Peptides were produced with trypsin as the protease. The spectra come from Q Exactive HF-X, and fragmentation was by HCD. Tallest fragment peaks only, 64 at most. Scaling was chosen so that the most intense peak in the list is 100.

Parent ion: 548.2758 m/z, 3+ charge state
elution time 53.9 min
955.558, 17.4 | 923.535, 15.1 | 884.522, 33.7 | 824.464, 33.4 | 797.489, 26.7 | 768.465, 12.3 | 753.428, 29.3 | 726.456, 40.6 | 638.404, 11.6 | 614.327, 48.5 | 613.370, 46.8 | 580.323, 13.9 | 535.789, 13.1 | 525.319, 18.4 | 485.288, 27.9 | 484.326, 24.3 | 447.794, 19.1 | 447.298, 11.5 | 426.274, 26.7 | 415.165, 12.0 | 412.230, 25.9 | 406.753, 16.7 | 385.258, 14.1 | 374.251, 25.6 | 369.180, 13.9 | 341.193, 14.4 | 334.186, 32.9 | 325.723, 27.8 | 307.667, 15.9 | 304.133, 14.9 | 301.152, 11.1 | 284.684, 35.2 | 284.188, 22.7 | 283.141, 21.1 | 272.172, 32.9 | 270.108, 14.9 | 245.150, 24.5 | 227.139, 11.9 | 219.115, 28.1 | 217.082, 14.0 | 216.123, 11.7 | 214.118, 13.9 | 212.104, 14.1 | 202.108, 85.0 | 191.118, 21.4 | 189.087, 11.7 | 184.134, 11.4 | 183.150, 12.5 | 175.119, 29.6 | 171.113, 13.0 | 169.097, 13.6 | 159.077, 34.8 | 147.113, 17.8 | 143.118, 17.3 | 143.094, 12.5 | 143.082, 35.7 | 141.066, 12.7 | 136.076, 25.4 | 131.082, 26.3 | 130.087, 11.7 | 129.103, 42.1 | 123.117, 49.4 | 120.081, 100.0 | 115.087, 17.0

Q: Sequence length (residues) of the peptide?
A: The peptide is 16 residues long.

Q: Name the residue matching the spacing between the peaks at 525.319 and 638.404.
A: Peak-to-peak difference 113.085; matches leucine or isoleucine (L/I), residue mass 113.084.

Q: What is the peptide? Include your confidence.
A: ASEEGVM(ox)VADIIAGHK (firm, 99%)

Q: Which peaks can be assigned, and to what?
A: 129.103 -> y1-H2O; 130.087 -> y1-NH3; 131.082 -> a2; 141.066 -> b2-H2O; 147.113 -> y1; 159.077 -> b2; 270.108 -> b3-H2O; 341.193 -> y3; 412.230 -> y4; 525.319 -> y5; 535.789 -> y10++; 638.404 -> y6; 753.428 -> y7; 824.464 -> y8; 923.535 -> y9

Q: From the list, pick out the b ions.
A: b2.

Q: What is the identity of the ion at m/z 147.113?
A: The peak at m/z 147.113 belongs to y1, i.e. the last residue (K), charge 1+.